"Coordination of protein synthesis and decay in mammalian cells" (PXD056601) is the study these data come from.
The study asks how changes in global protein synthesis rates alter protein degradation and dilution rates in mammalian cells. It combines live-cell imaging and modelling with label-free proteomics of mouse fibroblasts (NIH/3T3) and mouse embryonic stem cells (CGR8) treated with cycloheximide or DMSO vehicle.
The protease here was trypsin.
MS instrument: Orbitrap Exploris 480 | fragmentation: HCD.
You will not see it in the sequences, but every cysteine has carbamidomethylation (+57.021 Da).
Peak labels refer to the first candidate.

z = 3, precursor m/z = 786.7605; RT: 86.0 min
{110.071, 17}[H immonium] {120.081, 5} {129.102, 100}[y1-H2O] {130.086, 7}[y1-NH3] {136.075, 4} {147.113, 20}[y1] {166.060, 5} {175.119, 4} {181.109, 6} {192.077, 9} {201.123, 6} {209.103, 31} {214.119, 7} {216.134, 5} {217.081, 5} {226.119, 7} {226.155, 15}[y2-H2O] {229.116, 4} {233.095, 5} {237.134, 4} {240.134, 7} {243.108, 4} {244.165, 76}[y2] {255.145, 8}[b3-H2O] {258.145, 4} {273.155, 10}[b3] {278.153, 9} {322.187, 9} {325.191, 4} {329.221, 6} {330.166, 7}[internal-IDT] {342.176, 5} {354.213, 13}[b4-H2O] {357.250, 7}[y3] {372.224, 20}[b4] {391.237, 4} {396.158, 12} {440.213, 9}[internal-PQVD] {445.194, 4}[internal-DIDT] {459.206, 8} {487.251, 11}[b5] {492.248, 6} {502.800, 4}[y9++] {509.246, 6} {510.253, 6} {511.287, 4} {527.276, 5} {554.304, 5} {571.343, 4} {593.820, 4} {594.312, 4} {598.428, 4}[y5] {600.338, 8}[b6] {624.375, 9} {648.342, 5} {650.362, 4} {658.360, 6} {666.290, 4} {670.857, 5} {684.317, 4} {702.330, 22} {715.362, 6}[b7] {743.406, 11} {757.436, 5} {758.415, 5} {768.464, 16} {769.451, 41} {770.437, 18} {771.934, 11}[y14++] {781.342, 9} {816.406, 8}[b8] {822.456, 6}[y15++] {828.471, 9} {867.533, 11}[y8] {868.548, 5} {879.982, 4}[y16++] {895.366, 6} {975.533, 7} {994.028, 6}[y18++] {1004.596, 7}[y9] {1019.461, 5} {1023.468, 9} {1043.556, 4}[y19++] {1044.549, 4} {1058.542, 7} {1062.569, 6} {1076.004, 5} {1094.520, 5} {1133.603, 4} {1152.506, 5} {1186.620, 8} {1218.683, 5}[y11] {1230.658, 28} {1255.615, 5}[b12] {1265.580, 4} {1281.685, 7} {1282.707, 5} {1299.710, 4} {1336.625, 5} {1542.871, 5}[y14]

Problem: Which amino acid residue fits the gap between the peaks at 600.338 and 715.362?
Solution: The gap is 115.024, which matches aspartate (D), residue mass 115.027.

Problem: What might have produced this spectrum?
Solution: GSKVDIDTPQVDVHGPDLKIPK - 0.99
Another precursor seems to contribute: VNQPASFAVQLNGAR [z=2] - y1 175.119, b2 214.119, b3 342.176, y6 658.360, y7 757.436, y8 828.471, y9 975.533, y10 1062.569, y11 1133.603, y12 1230.658